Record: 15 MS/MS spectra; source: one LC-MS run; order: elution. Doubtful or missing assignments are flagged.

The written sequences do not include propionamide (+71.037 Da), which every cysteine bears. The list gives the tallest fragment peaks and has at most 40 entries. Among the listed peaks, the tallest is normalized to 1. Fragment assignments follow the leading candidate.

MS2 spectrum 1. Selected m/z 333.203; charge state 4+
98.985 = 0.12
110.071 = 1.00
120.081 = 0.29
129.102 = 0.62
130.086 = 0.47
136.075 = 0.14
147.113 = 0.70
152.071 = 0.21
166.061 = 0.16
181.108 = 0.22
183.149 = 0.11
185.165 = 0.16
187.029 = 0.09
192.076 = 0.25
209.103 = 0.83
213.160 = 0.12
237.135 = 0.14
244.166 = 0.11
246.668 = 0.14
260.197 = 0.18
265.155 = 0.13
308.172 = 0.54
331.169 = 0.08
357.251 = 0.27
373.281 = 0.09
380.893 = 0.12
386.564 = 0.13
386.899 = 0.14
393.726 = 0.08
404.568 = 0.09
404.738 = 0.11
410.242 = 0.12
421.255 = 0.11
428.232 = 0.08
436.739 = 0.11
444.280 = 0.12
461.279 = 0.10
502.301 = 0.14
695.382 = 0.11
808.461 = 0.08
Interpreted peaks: 147.113 (y1 +K), 260.197 (y2 +L), 357.251 (y3 +P), 444.280 (y4 +S), 695.382 (y6 +NH), 808.461 (y7 +L), 404.738 (y7²⁺), 461.279 (y8²⁺ +L), 386.564 (y10³⁺ +HV), 410.242 (y11³⁺ +A), 308.172 (b3 +VAH), 129.102 (y1-H2O), 130.086 (y1-NH3), 502.301 (y9-NH3²⁺), 181.108 (int. AH-CO), 185.165 (int. VL-CO), 209.103 (int. AH), 213.160 (int. VL), 237.135 (int. HV), 421.255 (int. AHVL), 110.071 (immonium H), 386.899 (y10³⁺ M+1)
Match: VAHVLLNHSPLK picked at isotope +2 (99%)

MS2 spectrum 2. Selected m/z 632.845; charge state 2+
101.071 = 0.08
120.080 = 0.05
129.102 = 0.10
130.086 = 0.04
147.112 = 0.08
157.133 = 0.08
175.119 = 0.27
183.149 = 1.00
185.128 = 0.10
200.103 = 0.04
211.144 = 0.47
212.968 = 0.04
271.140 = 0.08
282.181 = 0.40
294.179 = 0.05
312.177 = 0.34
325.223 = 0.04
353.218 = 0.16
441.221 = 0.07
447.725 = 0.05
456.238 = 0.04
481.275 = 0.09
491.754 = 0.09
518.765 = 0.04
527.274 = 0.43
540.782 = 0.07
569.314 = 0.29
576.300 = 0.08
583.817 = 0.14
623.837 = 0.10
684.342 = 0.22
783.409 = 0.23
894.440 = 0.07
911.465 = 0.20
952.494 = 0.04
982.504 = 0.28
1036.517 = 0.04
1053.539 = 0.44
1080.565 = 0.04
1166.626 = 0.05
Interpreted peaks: 147.112 (y1 +K), 294.179 (y2 +F), 1080.565 (y9), 540.782 (y9²⁺), 576.300 (y10²⁺ +A), 185.128 (b2 +IA), 129.102 (y1-H2O), 130.086 (y1-NH3), 157.133 (a2), 623.837 (prec-H2O²⁺), 120.080 (immonium F)
Match: IATDKEEIAFK (55%) / PITM(ox)YIPSGIR picked at isotope +1 (5%)

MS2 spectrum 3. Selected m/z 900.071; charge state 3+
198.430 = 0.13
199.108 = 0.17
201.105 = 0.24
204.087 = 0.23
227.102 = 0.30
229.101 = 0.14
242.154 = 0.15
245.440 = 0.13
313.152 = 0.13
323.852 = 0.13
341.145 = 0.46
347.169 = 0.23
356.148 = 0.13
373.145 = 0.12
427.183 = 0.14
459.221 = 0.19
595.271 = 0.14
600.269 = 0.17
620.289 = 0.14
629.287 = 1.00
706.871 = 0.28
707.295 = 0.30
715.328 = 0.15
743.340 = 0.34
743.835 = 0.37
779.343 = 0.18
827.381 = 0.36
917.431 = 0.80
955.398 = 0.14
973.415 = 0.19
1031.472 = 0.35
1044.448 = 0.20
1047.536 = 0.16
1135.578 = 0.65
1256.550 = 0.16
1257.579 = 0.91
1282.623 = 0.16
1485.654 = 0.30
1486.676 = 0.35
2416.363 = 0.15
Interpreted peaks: 347.169 (y3 +GDR), 707.295 (y7), 917.431 (y9 +PL), 459.221 (y9²⁺), 1031.472 (y10 +N), 1257.579 (y12 +PE), 629.287 (y12²⁺), 1485.654 (y14 +PM), 743.340 (y14²⁺), 827.381 (y16²⁺ +PA), 715.328 (b7), 973.415 (b9 +EE), 1044.448 (b10 +A), 620.289 (y12-H2O²⁺), 313.152 (b3-H2O), 600.269 (b6-H2O), 955.398 (b9-H2O), 199.108 (int. PE-CO), 201.105 (int. PM-CO), 227.102 (int. PE), 229.101 (int. PM), 341.145 (int. PEN), 356.148 (int. PEE), 427.183 (int. APEE), 595.271 (int. PEEAPA), 743.835 (y14²⁺ M+1)
Match: TTQTDAPEEAPAPMPENPLGSTDGDR picked at isotope +1 (90%)

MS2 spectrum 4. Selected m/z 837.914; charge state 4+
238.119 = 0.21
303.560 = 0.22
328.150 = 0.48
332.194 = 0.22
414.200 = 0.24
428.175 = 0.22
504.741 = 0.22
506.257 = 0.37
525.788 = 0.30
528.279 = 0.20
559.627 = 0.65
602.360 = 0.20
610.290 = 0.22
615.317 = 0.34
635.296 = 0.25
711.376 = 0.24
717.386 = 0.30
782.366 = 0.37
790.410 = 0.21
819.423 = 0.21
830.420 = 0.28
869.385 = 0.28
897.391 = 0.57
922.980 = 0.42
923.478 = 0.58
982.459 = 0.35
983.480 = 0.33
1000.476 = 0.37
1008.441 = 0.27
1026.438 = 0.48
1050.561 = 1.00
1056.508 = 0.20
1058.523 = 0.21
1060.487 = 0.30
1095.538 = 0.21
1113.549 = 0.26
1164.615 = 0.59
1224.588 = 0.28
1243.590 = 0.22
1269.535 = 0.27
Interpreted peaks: 602.360 (y5), 717.386 (y6 +D), 1050.561 (y9 +PHV), 525.788 (y9²⁺), 1164.615 (y10 +N), 711.376 (y13²⁺ +SAV), 790.410 (y15²⁺ +SA), 559.627 (y16³⁺ +P), 922.980 (y18²⁺ +PA), 1095.538 (y21²⁺ +ETN(deam)), 1060.487 (b11), 830.420 (y16-NH3²⁺), 428.175 (b5-H2O), 328.150 (int. PET), 414.200 (int. PSASA), 528.279 (int. PGPYL), 923.478 (y18²⁺ M+1)
Match: AEASSPGPYLSPETN(deam)PAPSASAVNPHVDLTNVR picked at isotope +2 (60%) / AEASSPGPYLSPETNPAPSASAVNPHVDLTNVR picked at isotope +3 (30%)

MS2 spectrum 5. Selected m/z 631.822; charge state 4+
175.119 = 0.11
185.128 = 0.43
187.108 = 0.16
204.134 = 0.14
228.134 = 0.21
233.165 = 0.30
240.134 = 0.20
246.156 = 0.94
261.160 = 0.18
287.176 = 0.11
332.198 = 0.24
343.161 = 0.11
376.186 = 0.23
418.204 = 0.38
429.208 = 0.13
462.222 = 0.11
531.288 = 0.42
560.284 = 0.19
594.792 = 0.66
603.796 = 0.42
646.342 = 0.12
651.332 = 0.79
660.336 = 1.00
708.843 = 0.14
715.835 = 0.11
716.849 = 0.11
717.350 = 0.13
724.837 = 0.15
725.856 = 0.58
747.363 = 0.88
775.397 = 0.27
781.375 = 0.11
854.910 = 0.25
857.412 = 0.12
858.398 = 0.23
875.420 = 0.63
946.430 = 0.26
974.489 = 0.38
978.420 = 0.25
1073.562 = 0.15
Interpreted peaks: 175.119 (y1 +R), 246.156 (y2 +A), 418.204 (y4 +GD), 531.288 (y5 +I), 660.336 (y6 +E), 747.363 (y7 +S), 875.420 (y8 +Q), 974.489 (y9 +V), 1073.562 (y10 +V), 462.222 (b9²⁺), 560.284 (b11²⁺ +PV), 603.796 (b12²⁺ +S), 725.856 (b14²⁺ +IM), 775.397 (b15²⁺ +V), 857.412 (y8-H2O), 858.398 (y8-NH3), 429.208 (y8-H2O²⁺), 594.792 (b12-H2O²⁺), 716.849 (b14-H2O²⁺), 717.350 (b14-NH3²⁺), 187.108 (int. VS), 228.134 (int. VQ)
Match: KN(deam)GNHVANSPVSIMVVQSEIGDAR picked at isotope +1 (70%) / KNGN(deam)HVANSPVSIMVVQSEIGDAR picked at isotope +1 (15%)

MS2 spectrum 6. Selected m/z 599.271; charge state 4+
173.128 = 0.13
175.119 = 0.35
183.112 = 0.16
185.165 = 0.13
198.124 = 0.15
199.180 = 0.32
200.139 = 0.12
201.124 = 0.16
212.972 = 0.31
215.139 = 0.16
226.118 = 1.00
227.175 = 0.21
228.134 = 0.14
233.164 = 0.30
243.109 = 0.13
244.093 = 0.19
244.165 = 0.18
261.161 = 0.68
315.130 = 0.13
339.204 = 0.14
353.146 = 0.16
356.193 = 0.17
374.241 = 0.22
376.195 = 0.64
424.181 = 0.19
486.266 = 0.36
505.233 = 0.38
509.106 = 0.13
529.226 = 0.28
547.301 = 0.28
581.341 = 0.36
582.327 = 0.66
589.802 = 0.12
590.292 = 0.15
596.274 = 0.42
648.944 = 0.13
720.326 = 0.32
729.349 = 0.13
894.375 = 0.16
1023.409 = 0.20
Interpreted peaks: 175.119 (y1 +R), 376.195 (y4 +GSG), 505.233 (y5 +E), 720.326 (y7 +SQ), 894.375 (y8 +C), 1023.409 (y9 +E), 315.130 (b3 +GEQ), 529.226 (b5 +DV), 729.349 (b7 +IS)
Match: GEQDVISDGEQVLECSQEGSGR picked at isotope +1 (90%)

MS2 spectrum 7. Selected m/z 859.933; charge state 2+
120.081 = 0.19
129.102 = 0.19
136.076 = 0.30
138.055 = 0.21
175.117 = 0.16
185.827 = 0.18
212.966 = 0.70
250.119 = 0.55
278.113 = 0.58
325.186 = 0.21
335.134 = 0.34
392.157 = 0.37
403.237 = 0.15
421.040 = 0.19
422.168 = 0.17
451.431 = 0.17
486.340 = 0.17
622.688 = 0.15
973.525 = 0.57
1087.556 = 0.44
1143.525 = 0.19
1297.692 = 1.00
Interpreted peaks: 973.525 (y9), 1087.556 (y10 +N), 1297.692 (y12 +PI), 278.113 (b2 +NY), 335.134 (b3 +G), 422.168 (b4 +S), 129.102 (y1-H2O), 250.119 (a2), 325.186 (int. PIN), 136.076 (immonium Y)
Match: NYGSPINPAELVTDTK (90%)

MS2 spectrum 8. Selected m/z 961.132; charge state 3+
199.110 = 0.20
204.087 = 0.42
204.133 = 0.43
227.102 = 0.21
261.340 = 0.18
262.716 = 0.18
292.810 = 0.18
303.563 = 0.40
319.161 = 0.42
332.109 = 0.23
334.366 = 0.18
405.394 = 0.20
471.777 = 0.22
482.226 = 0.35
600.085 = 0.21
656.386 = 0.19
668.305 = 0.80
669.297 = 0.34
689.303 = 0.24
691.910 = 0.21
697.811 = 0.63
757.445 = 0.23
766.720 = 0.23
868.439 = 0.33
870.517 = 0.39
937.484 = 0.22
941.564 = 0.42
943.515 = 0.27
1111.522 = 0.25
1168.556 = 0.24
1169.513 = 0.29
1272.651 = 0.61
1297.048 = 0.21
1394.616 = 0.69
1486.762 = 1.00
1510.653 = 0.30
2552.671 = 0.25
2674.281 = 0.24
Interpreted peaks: 204.133 (y2 +GK), 319.161 (y3 +D), 482.226 (y4 +Y), 668.305 (y5 +W), 1111.522 (y9), 1394.616 (y12 +PEG), 697.811 (y12²⁺), 656.386 (b5), 757.445 (b6 +T), 870.517 (b7 +L), 941.564 (b8 +A), 1272.651 (b11 +TDD), 1486.762 (b13 +VD), 689.303 (y12-NH3²⁺), 227.102 (int. PE), 332.109 (int. TDD)
Match: RLVCLTLATDDVDPEGNESIWYDGK picked at isotope +1 (90%)

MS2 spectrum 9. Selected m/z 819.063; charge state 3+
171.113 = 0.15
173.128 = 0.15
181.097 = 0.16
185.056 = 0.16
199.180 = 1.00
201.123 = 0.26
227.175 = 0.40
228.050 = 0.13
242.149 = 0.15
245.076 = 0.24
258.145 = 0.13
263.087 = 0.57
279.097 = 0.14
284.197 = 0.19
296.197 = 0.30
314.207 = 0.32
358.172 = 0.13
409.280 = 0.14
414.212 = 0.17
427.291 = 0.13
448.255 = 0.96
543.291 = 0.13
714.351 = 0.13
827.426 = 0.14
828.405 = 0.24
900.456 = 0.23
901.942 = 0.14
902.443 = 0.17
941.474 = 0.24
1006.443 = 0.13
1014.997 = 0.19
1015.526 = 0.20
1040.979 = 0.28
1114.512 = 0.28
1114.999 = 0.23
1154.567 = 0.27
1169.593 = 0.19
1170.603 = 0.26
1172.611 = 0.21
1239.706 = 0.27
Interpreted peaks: 263.087 (y2 +DE), 1114.512 (y19²⁺), 227.175 (b2 +LL), 314.207 (b3 +S), 427.291 (b4 +L), 827.426 (b15²⁺), 245.076 (y2-H2O), 296.197 (b3-H2O), 409.280 (b4-H2O), 199.180 (a2), 358.172 (int. NDK)
Match: LLSLLQNDKFESGAHIDFYDE picked at isotope +1 (65%) / LLSLLQN(deam)DKFESGAHIDFYDE (20%)

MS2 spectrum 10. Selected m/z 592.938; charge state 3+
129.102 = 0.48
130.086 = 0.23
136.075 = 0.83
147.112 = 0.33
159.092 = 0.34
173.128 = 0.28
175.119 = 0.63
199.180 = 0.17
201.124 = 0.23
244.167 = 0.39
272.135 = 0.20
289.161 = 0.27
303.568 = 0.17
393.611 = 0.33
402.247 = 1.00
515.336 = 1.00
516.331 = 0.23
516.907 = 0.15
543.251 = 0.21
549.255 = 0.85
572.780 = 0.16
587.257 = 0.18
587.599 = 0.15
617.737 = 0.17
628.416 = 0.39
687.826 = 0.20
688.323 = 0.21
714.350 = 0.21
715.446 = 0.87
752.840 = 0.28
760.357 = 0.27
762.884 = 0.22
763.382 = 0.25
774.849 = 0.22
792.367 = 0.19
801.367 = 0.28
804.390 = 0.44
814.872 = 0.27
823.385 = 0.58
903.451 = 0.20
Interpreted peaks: 175.119 (y1 +R), 289.161 (y2 +N), 402.247 (y3 +L), 515.336 (y4 +I), 628.416 (y5 +L), 715.446 (y6 +S), 572.780 (y9²⁺ +D(ca)YL), 687.826 (y11²⁺ +TE), 774.849 (y12²⁺ +C), 516.907 (y12³⁺), 823.385 (y13²⁺ +P), 549.255 (y13³⁺), 272.135 (y2-NH3), 814.872 (y13-NH3²⁺), 587.257 (prec-NH3³⁺), 173.128 (int. LS-CO), 201.124 (int. LS), 136.075 (immonium Y), 688.323 (y11²⁺ M+1)
Match: MPCTEDYLSLILNR and a calcium ion in place of two protons (+37.947 Da), position not fixed by the fragments (90%)

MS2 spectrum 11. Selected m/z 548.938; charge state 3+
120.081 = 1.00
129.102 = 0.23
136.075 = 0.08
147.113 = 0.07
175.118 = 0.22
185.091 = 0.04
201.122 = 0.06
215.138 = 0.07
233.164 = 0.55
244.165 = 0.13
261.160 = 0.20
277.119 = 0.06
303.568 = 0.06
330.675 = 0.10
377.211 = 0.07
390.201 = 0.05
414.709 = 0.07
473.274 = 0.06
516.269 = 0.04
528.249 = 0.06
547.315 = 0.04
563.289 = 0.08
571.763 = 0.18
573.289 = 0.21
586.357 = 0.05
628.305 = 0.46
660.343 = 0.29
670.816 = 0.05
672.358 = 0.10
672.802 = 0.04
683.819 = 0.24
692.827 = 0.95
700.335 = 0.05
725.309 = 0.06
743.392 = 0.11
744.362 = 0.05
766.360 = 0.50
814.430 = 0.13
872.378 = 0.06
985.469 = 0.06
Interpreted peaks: 175.118 (y1 +R), 377.211 (y3 +TT), 563.289 (y4 +W), 660.343 (y5 +P), 330.675 (y5²⁺), 528.249 (y8²⁺ +PFE(na)), 571.763 (y9²⁺ +S), 628.305 (y10²⁺ +I), 692.827 (y11²⁺ +E), 766.360 (y12²⁺ +F), 261.160 (b2 +LF), 390.201 (b3 +E), 985.469 (b8), 683.819 (y11-H2O²⁺), 233.164 (a2), 185.091 (int. SP), 201.122 (int. IS), 277.119 (int. FE), 120.081 (immonium F)
Match: LFEISPFEPWTTR, carrying a sodium ion in place of a proton (+21.982 Da) at an undetermined site (90%)

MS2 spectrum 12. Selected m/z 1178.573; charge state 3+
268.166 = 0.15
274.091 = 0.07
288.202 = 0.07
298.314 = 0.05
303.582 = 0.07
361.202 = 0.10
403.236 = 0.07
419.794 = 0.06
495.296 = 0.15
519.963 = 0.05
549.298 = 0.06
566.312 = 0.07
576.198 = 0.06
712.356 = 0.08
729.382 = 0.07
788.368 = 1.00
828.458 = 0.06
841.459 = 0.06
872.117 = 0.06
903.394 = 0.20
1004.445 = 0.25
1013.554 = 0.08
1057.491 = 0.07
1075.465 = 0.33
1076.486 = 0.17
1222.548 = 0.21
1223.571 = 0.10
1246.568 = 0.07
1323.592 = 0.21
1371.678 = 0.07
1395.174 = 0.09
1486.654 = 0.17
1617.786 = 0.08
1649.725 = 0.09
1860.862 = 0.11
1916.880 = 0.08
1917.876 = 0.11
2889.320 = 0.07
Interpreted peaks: 361.202 (y2 +WR), 788.368 (y6), 903.394 (y7 +D), 1004.445 (y8 +T), 1075.465 (y9 +A), 1222.548 (y10 +F), 1323.592 (y11 +T), 1486.654 (y12 +Y), 1649.725 (y13 +Y), 1916.880 (y16 +GPL), 495.296 (b5), 729.382 (b7 +AY), 828.458 (b8 +V), 1013.554 (b10 +QG), 549.298 (b6-NH3), 712.356 (b7-NH3), 268.166 (int. PGI), 1917.876 (y16 M+1)
Match: LNPGIAYVQGM(ox)NEIVGPLYYTFATDPNSEWR picked at isotope +2 (85%)

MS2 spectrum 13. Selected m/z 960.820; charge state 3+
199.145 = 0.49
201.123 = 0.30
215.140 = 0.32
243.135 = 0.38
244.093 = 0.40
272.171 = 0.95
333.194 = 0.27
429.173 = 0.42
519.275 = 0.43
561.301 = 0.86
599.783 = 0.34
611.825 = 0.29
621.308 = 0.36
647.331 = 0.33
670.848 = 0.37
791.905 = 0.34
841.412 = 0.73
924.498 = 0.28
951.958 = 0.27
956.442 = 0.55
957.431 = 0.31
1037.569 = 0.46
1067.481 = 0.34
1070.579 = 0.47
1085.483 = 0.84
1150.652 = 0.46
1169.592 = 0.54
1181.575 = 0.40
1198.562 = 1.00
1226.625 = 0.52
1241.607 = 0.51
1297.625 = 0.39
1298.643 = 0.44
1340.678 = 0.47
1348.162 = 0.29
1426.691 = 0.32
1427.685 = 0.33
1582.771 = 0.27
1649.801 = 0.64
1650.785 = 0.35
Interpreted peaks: 333.194 (y2 +WK), 519.275 (y3 +W), 647.331 (y4 +Q), 841.412 (y6 +GH), 956.442 (y7 +D), 1085.483 (y8 +E), 1198.562 (y9 +L), 599.783 (y9²⁺), 1297.625 (y10 +V), 1426.691 (y11 +E), 1169.592 (y19²⁺), 429.173 (b4), 1241.607 (b11), 621.308 (b11²⁺), 1340.678 (b12 +V), 670.848 (b12²⁺), 791.905 (b14²⁺ +LE), 1067.481 (y8-H2O), 201.123 (int. LS), 215.140 (int. EL-CO), 243.135 (int. EL), 244.093 (int. NE), 1427.685 (y11 M+1)
Match: NANELSVLRDEVLEVLEDGHQWWK picked at isotope +1 (99%)

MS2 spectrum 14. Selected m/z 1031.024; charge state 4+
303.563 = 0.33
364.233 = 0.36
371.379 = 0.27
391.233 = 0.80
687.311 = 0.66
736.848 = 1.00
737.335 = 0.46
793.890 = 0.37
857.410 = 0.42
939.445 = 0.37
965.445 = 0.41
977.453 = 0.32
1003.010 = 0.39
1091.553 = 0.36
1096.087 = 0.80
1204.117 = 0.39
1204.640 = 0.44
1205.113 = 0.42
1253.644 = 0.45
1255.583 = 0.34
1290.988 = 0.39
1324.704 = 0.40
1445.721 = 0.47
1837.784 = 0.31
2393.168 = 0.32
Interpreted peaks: 977.453 (y8), 1445.721 (y12), 1096.087 (y19²⁺), 1204.117 (y21²⁺ +TD), 1324.704 (y23²⁺ +LQ), 364.233 (b3 +LHL), 687.311 (b12²⁺), 736.848 (b13²⁺ +V), 857.410 (b15²⁺ +LQ), 965.445 (b17²⁺ +TD), 1091.553 (b29³⁺)
Match: LHLNQN(deam)GDHNTQVLQTDPATLLHLVQQLEQALEEMK picked at isotope +1 (40%) / LHLNQNGDHN(deam)TQVLQTDPATLLHLVQQLEQALEEMK picked at isotope +1 (10%) / LHLN(deam)QNGDHNTQVLQTDPATLLHLVQQLEQALEEMK picked at isotope +1 (5%)

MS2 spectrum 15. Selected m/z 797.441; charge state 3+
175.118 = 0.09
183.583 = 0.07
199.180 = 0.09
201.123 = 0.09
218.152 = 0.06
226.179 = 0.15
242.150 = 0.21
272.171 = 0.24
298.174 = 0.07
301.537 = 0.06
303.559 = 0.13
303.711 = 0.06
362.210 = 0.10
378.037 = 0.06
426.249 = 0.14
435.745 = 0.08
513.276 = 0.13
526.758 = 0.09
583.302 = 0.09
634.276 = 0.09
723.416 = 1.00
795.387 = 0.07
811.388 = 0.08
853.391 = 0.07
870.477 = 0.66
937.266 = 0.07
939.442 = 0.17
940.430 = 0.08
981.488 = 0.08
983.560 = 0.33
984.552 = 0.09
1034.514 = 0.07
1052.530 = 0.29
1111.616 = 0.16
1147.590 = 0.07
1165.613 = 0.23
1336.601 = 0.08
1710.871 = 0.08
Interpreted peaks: 175.118 (y1 +R), 272.171 (y2 +P), 426.249 (y4 +PG), 513.276 (y5 +S), 723.416 (y7 +PL), 362.210 (y7²⁺), 870.477 (y8 +F), 435.745 (y8²⁺), 983.560 (y9 +I), 1111.616 (y10 +Q), 242.150 (b3 +ALG), 811.388 (b8), 939.442 (b10 +AG), 1052.530 (b11 +L), 1165.613 (b12 +L), 1034.514 (b11-H2O), 1147.590 (b12-H2O), 201.123 (int. LS), 298.174 (int. PLS)
Match: ALGPEDDLAGLLLQIFPLSPGPR picked at isotope +1 (99%)

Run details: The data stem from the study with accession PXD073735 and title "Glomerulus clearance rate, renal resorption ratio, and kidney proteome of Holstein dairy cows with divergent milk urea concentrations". The origin of the sample is Bos taurus. The digest was prepared with trypsin. Acquired on Q Exactive HF.